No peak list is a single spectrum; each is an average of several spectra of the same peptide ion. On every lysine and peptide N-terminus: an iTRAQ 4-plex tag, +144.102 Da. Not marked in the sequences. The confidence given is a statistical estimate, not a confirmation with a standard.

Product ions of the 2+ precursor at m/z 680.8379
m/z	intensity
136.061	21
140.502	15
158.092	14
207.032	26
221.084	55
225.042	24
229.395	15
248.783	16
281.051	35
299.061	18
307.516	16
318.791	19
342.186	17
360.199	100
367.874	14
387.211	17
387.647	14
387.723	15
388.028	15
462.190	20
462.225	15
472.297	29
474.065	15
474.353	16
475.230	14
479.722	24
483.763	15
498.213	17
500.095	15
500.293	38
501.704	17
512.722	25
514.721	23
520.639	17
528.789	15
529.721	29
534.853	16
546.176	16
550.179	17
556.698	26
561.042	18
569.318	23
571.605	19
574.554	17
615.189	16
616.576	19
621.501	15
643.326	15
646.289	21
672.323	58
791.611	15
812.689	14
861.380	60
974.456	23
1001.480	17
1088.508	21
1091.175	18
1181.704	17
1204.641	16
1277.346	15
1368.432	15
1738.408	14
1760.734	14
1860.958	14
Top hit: QNLSQGNDQGR
Conf.: confident, 99%
Modifications: only the fixed ones | Molecular formula: C50[13C]3H89N20[15N]O21 | Monoisotopic mass: 1359.6613 Da | Order not fixed by the main ion series: S4-Q5, G6-N7, Q9-R11
Interpreted peaks:
mz,ion
158.092,y1-NH3
342.186,y3-H2O
360.199,y3
387.211,b2
472.297,a3
475.230,y4
500.293,b3
569.318,b4-H2O
646.289,y6
672.323,precursor-NH3++
861.380,y8
974.456,y9
1001.480,b8
1088.508,y10

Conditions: Sample: Plasmodium falciparum. Fragmentation: HCD.